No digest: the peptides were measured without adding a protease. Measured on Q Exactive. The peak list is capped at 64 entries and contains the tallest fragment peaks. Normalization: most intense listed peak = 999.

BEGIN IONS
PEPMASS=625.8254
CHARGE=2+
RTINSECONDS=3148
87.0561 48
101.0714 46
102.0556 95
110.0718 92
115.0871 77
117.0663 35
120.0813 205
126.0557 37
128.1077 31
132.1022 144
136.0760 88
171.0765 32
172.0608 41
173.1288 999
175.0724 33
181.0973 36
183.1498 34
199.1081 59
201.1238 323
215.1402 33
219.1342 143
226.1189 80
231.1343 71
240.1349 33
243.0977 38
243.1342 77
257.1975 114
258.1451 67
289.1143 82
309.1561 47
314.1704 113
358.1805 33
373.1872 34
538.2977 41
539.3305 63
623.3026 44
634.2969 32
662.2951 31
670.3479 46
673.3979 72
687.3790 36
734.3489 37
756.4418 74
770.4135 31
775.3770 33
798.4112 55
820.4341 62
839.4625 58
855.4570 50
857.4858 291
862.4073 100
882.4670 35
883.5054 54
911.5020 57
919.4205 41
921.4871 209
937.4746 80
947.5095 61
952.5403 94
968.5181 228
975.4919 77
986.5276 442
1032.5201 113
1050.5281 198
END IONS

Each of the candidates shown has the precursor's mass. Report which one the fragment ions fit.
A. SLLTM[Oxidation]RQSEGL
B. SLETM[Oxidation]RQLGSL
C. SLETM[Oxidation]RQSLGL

Option B, SLETM[Oxidation]RQLGSL. Looking at matched b and y ions, we get 3 for A, 11 for B and 8 for C.

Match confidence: confident, 99%
Fragment matches: 101.0714 = immonium Q; 102.0556 = immonium E; 132.1022 = y1; 173.1288 = a2; 201.1238 = b2; 215.1402 = int(LE-CO); 219.1342 = y2; 243.1342 = int(LE); 258.1451 = y3-H2O; 670.3479 = b6-CH4SO; 673.3979 = y6; 734.3489 = b6; 756.4418 = y7-CH4SO; 798.4112 = b7-CH4SO; 820.4341 = y7; 857.4858 = y8-CH4SO; 862.4073 = b7; 911.5020 = b8-CH4SO; 921.4871 = y8; 968.5181 = b9-CH4SO; 975.4919 = b8; 986.5276 = y9-CH4SO; 1032.5201 = b9; 1050.5281 = y9